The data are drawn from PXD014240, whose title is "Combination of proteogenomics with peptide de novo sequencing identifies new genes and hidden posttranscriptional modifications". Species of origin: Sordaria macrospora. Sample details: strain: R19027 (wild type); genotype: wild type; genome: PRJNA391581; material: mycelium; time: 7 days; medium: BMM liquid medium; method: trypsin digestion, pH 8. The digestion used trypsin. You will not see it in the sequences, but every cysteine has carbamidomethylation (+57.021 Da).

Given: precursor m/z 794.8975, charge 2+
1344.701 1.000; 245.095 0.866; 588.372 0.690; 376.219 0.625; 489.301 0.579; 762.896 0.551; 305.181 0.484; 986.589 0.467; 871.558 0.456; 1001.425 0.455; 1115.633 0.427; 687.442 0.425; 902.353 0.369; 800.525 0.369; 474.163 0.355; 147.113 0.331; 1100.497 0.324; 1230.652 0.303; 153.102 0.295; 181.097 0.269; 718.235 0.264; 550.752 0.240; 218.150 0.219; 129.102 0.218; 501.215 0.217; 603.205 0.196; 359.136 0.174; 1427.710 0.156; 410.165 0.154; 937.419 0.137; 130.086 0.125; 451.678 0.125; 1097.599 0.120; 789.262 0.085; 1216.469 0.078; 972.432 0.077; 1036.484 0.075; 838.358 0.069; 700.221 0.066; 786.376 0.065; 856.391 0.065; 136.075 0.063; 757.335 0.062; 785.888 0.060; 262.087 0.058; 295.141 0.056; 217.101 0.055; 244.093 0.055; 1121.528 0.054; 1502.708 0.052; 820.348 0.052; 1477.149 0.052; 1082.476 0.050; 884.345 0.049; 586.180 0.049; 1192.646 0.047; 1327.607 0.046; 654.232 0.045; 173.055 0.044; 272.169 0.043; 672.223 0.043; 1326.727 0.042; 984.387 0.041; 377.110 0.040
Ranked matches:
#1 PM(+15.99)NDEDALVVIASAK, probability 98%
Calculated monoisotopic mass: 1587.7814 Da | Intensity explained: 85% | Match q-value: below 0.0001 | Protein match: Ubiquitin-activating enzyme E1 1 (SMACR_01774, A0A8S9A3E3) | Protein's organism: Sordaria macrospora | Observed mass: 1587.780 Da | Order taken from the database: P1-M2
Matched peaks: 129.102 -> y1-H2O, 130.086 -> y1-NH3, 147.113 -> y1, 181.097 -> b2-CH4SO, 217.101 -> a2, 218.150 -> y2, 245.095 -> b2, 262.087 -> internal-M(+15.99)N, 295.141 -> b3-CH4SO, 305.181 -> y3, 359.136 -> b3, 376.219 -> y4, 377.110 -> internal-M(+15.99)ND, 410.165 -> b4-CH4SO, 474.163 -> b4, 489.301 -> y5, 586.180 -> b5-NH3, 588.372 -> y6, 603.205 -> b5, 654.232 -> b6-CH4SO, 687.442 -> y7, 700.221 -> b6-H2O, 718.235 -> b6, 762.896 -> parent-CH4SO(2+), 785.888 -> parent-H2O(2+), 786.376 -> parent-NH3(2+), 789.262 -> b7, 800.525 -> y8, 838.358 -> b8-CH4SO, 871.558 -> y9, 884.345 -> b8-H2O, 902.353 -> b8, 937.419 -> b9-CH4SO, 984.387 -> b9-NH3, 986.589 -> y10, 1001.425 -> b9, 1082.476 -> b10-H2O, 1100.497 -> b10, 1115.633 -> y11, 1230.652 -> y12, 1344.701 -> y13